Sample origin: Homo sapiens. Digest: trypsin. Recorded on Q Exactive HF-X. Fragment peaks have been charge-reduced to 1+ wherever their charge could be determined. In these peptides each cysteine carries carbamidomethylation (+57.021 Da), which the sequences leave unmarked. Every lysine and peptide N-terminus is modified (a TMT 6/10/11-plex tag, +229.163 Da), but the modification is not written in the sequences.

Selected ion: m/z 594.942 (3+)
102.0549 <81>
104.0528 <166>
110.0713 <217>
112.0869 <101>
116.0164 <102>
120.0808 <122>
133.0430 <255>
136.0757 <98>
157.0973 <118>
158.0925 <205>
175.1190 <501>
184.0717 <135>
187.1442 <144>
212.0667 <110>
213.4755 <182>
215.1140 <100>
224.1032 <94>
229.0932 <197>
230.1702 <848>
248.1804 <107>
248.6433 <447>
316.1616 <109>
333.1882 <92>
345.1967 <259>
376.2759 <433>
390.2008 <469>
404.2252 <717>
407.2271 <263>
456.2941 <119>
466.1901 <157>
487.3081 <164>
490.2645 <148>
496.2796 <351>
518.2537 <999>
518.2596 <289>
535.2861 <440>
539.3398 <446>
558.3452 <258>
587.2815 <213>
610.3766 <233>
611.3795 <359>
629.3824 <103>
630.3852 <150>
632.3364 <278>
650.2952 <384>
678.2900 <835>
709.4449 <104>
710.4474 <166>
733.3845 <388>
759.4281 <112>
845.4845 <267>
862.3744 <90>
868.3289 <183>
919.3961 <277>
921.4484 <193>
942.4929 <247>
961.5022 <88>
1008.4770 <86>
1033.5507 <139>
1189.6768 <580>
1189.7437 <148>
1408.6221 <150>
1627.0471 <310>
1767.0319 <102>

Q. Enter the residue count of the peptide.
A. The peptide has 14 residues.

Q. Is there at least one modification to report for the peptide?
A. Nope.

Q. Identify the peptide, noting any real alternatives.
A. CQCPSGMTLDATGR [99%]

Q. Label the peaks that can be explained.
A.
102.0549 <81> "?"
104.0528 <166> "immonium M"
110.0713 <217> "?"
112.0869 <101> "immonium R-NH3"
116.0164 <102> "?"
120.0808 <122> "?"
133.0430 <255> "immonium C(cam)"
136.0757 <98> "?"
157.0973 <118> "?"
158.0925 <205> "y1-NH3"
175.1190 <501> "y1"
184.0717 <135> "?"
187.1442 <144> "?"
212.0667 <110> "?"
213.4755 <182> "?"
215.1140 <100> "y2-NH3"
224.1032 <94> "?"
229.0932 <197> "?"
230.1702 <848> "intact tag"
248.1804 <107> "?"
248.6433 <447> "?"
316.1616 <109> "y3-NH3"
333.1882 <92> "y3"
345.1967 <259> "?"
376.2759 <433> "?"
390.2008 <469> "b1"
404.2252 <717> "y4"
407.2271 <263> "?"
456.2941 <119> "?"
466.1901 <157> "?"
487.3081 <164> "?"
490.2645 <148> "a2"
496.2796 <351> "?"
518.2537 <999> "?"
518.2596 <289> "b2"
535.2861 <440> "?"
539.3398 <446> "?"
558.3452 <258> "?"
587.2815 <213> "int PSGMTL"
610.3766 <233> "?"
611.3795 <359> "?"
629.3824 <103> "?"
630.3852 <150> "?"
632.3364 <278> "y6"
650.2952 <384> "a3"
678.2900 <835> "b3"
709.4449 <104> "?"
710.4474 <166> "?"
733.3845 <388> "y7"
759.4281 <112> "?"
845.4845 <267> "?"
862.3744 <90> "b5"
868.3289 <183> "?"
919.3961 <277> "b6"
921.4484 <193> "y9"
942.4929 <247> "?"
961.5022 <88> "?"
1008.4770 <86> "y10"
1033.5507 <139> "?"
1189.6768 <580> "?"
1189.7437 <148> "?"
1408.6221 <150> "?"
1627.0471 <310> "?"
1767.0319 <102> "?"